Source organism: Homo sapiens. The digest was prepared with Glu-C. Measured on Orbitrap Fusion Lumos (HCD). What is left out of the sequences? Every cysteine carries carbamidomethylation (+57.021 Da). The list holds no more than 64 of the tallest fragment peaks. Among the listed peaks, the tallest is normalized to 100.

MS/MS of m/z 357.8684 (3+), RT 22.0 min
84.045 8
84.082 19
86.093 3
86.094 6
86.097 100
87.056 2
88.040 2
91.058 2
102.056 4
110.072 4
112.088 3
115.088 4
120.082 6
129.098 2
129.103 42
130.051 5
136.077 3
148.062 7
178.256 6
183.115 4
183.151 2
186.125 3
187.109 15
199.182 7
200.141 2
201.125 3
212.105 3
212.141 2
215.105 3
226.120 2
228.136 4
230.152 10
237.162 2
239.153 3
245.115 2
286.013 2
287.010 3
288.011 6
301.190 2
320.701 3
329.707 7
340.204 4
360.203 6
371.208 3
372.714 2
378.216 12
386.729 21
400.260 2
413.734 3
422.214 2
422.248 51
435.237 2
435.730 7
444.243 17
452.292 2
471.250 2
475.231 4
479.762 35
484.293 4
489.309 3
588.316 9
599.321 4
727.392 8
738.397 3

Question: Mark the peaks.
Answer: y3 = 360.203, y4 = 475.231, y5 = 588.316, y6^2 = 372.714, y7^2 = 422.248, y8^2 = 479.762, b4 = 484.293, y6-17 = 727.392, y7-17^2 = 413.734, y8-17^2 = 471.250, a2 = 201.125, internal-DV-28 = 187.109, internal-DV = 215.105, internal-DVR = 371.208, Imm-L/I = 86.097, Imm-N = 87.056, Imm-D = 88.040, Imm-R-17 = 112.088

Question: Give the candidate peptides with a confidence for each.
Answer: IDVRIDRNA
Estimated probability: 0.98